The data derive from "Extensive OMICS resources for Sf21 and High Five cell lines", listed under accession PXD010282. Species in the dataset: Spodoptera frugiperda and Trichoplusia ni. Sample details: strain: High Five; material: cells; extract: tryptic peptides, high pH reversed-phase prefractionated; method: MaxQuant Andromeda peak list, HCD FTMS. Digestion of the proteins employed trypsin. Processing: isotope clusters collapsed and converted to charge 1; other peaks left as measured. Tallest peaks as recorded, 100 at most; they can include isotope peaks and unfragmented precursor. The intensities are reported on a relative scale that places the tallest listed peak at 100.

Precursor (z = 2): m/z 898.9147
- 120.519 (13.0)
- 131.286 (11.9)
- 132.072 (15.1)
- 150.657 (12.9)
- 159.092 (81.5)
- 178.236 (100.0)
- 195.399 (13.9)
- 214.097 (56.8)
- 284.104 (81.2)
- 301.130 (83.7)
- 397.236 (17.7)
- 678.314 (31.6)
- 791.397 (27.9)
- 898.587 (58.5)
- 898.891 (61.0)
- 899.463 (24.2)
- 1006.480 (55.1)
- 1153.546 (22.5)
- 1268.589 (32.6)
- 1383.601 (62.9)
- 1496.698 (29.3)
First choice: WNIDDFSQLC(+57.02)EEIK
Probability correct: 99%
Next best: none
Formula: C79H117N19O27S; Calculated monoisotopic mass: 1795.8087 Da; Matched intensity: 57%; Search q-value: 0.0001; Source protein: GDP-D-glucose phosphorylase 1 (LOC113500143, A0A7E5W818); Location: 301-314; Precursor neutral mass: 1795.815 Da; Residues whose order the peaks leave open: W1-N2, S7-Q8, C10-K14
Assignments: 678.314 y5 | 791.397 y6 | 1006.480 y8 | 1153.546 y9 | 1268.589 y10 | 1383.601 y11 | 1496.698 y12 | 301.130 b2 | 284.104 b2-NH3 | 159.092 imm W